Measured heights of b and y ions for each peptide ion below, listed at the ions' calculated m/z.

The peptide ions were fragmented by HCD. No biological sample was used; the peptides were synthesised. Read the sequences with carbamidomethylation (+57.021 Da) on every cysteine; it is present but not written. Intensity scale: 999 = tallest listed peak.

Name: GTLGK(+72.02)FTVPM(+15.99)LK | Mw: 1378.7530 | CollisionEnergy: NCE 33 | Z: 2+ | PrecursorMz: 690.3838
Product m/z	RelativeIntensity	Ion
504.2850	999	y4
851.4695	461	y7
704.4011	259	y6
1108.6071	150	y9
603.3535	106	y5
260.1969	81	y2
147.1128	72	y1
1051.5856	65	y8
159.0764	53	b2
329.1819	49	b4
407.2323	27	y3
272.1605	24	b3
426.2384	17	y7^2
//

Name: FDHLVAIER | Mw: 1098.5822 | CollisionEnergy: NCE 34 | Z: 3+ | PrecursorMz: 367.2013
Product m/z	RelativeIntensity	Ion
400.1616	999	b3
175.1190	801	y1
488.2827	790	y4
304.1616	594	y2
417.2456	525	y3
587.3511	296	y5
700.4352	244	y6
513.2456	223	b4
419.2507	45	y7^2
612.3140	42	b5
683.3511	21	b6
209.1264	20	y3^2
294.1792	16	y5^2
//

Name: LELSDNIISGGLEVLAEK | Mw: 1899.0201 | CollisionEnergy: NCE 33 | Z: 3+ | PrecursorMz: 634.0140
Product m/z	RelativeIntensity	Ion
1002.5466	999	y10
672.3199	420	b6
785.4039	367	b7
243.1339	336	b2
915.5146	328	y9
688.3876	280	y6
460.2766	273	y4
347.1925	238	y3
559.3450	195	y5
1115.6306	186	y11
858.4931	163	y8
147.1128	87	y1
356.2180	84	b3
276.1554	82	y2
801.4716	67	y7
558.2770	66	b5
1042.5415	48	b10
443.2500	27	b4
401.2395	19	y7^2
985.5201	17	b9
1099.5630	16	b11
898.4880	15	b8
//

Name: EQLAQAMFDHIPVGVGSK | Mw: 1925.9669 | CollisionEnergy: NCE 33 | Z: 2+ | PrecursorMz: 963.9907
Product m/z	RelativeIntensity	Ion
643.3774	999	y7
258.1085	337	b2
447.2562	215	y5
447.2638	215	y9^2
291.1663	205	y3
371.1925	131	b3
1171.5200	118	b10
756.4614	111	y8
893.5203	101	y9
1357.6932	91	y13
1286.6561	86	y12
1284.6041	81	b11
147.1128	80	y1
1155.6157	73	y11
1008.5472	68	y10
234.1448	54	y2
546.3246	51	y6
442.2296	51	b4
390.2347	50	y4
1556.7889	48	y15
641.3253	38	b6
778.8981	31	y15^2
1034.4612	25	b9
1485.7518	23	y14
679.3503	19	y13^2
835.4402	19	y16^2
743.3796	18	y14^2
919.4342	15	b8
//

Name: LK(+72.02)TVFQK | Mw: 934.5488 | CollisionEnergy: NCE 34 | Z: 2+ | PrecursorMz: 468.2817
Product m/z	RelativeIntensity	Ion
622.3559	999	y5
422.2398	749	y3
822.4720	504	y6
147.1128	483	y1
314.2074	343	b2
275.1714	253	y2
521.3082	200	y4
415.2551	179	b3
411.7396	59	y6^2
514.3235	53	b4
661.3920	14	b5
//

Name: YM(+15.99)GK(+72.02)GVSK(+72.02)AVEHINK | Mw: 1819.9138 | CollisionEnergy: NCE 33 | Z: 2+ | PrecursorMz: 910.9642
Product m/z	RelativeIntensity	Ion
147.1128	999	y1
1097.5950	620	y9
1253.6848	497	y11
261.1557	480	y2
311.1060	366	b2
511.2987	312	y4
1510.8224	281	y13
810.4468	254	y7
1196.6633	197	y10
368.1275	175	b3
374.2398	156	y3
//

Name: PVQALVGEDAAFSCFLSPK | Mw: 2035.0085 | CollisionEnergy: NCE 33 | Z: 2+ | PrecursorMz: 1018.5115
Product m/z	RelativeIntensity	Ion
244.1656	999	y2
325.1870	287	b3
147.1128	277	y1
444.2816	79	y4
396.2242	75	b4
969.9851	45	y18^2
1198.6102	41	b12
197.1284	37	b2
1705.8254	29	b16
1792.8574	25	b17
838.4128	22	y7
564.2813	17	y10^2
//

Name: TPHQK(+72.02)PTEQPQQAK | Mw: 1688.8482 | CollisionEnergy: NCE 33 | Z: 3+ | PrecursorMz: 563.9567
Product m/z	RelativeIntensity	Ion
571.3198	999	y5
664.3413	299	b5
286.1635	247	y5^2
346.2085	137	y3
199.1077	116	b2
332.6743	112	b5^2
828.4210	87	y7
464.2252	72	b4
147.1128	72	y1
991.4843	62	b8
218.1499	58	y2
929.4687	53	y8
336.1666	51	b3
699.3784	49	y6
496.2458	48	b8^2
862.4418	47	b7
431.7245	46	b7^2
//

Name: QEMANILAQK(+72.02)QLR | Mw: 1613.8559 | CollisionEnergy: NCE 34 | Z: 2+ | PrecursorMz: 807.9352
Product m/z	RelativeIntensity	Ion
928.5574	999	y7
815.4734	704	y6
175.1190	427	y1
1155.6844	362	y9
1357.7621	303	y11
1226.7216	298	y10
1041.6415	283	y8
258.1085	271	b2
744.4363	207	y5
616.3777	131	y4
389.1489	118	b3
416.2616	86	y3
288.2030	82	y2
574.2289	70	b5
460.1860	53	b4
1486.8046	44	y12
//

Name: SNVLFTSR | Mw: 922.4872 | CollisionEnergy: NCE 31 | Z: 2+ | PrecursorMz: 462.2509
Product m/z	RelativeIntensity	Ion
202.0822	999	b2
623.3511	949	y5
510.2671	929	y4
722.4196	370	y6
301.1506	260	b3
363.1987	170	y3
175.1190	70	y1
262.1510	40	y2
//

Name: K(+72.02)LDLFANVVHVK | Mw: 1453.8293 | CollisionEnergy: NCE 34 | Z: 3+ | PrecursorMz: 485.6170
Product m/z	RelativeIntensity	Ion
429.2344	999	b3
383.2401	494	y3
482.3085	476	y4
542.3184	381	b4
695.4199	381	y6
766.4570	267	y7
314.2074	246	b2
581.3770	205	y5
689.3868	178	b5
246.1812	165	y2
147.1128	114	y1
913.5254	91	y8
760.4240	62	b6
874.4669	45	b7
348.2136	28	y6^2
383.7321	24	y7^2
192.1237	18	y3^2
//

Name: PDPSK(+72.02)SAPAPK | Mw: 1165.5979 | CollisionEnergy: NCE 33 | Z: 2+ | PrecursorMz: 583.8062
Product m/z	RelativeIntensity	Ion
477.7664	999	y9^2
954.5255	738	y9
244.1656	440	y2
213.0870	354	b2
857.4727	268	y8
412.2554	251	y4
570.3246	230	y6
770.4407	149	y7
1069.5524	148	y10
483.2926	87	y5
535.2798	65	y10^2
147.1128	50	y1
755.3570	45	b7
923.4469	44	b9
315.2027	41	y3
429.2400	35	y8^2
597.2878	25	b5
684.3199	18	b6
385.7240	17	y7^2
397.1718	15	b4
310.1397	12	b3
852.4098	10	b8
426.7085	6	b8^2
378.1821	5	b7^2
342.6636	3	b6^2
242.1499	2	y5^2
462.2271	2	b9^2
//